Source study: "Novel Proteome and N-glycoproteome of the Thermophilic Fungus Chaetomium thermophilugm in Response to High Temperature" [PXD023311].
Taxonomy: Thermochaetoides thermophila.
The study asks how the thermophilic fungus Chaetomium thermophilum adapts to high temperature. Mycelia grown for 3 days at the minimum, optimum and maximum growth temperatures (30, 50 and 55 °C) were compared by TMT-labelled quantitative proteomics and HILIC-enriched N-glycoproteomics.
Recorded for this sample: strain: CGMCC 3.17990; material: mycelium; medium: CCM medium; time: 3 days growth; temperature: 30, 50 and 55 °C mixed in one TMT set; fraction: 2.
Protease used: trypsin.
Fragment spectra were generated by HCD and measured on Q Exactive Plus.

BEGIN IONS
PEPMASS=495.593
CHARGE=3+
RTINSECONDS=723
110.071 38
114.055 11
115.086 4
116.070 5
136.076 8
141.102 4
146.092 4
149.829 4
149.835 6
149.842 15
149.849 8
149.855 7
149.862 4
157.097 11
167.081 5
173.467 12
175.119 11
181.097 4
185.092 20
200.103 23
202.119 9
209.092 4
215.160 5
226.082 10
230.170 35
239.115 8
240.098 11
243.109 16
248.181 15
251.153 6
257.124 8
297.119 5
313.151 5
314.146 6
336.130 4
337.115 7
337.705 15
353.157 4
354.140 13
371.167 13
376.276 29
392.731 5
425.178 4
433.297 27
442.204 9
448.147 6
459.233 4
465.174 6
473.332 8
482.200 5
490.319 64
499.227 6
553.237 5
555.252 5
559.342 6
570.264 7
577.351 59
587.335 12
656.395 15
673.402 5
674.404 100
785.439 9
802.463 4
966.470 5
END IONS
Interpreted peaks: b1 (114.06), a2 (157.10), b2-H2O (167.08), b2 (185.09), int(AQ) (200.10), intact tag (230.17), int(QN) (243.11), int(QQ) (257.12), b3 (313.15), int(AQN) (314.15), y5²⁺ (337.71), int(QNQ) (371.17), y1 (376.28), y6-H2O²⁺ (392.73), y2 (433.30), int(AQNQ) (442.20), y3 (490.32), int(QNQQ) (499.23), b5 (555.25), y4-H2O (559.34), y4 (577.35), y5-H2O (656.40), y5 (674.40), y6-NH3 (785.44), y6 (802.46)
Likeliest peptide: [Acetyl]-AAQNQQQPSGGK[TMT6plex]
Chance of being right: 0.99
Formula: C58[13C]4H102N19[15N]O22
Theoretical neutral mass: 1483.7582 Da
Share of listed intensity explained: 63%
Bonds covered: 10 of 11
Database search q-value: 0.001
Organism: Chaetomium thermophilum
Neutral mass: 1483.757 Da
Stretches of unproven order: N4-Q5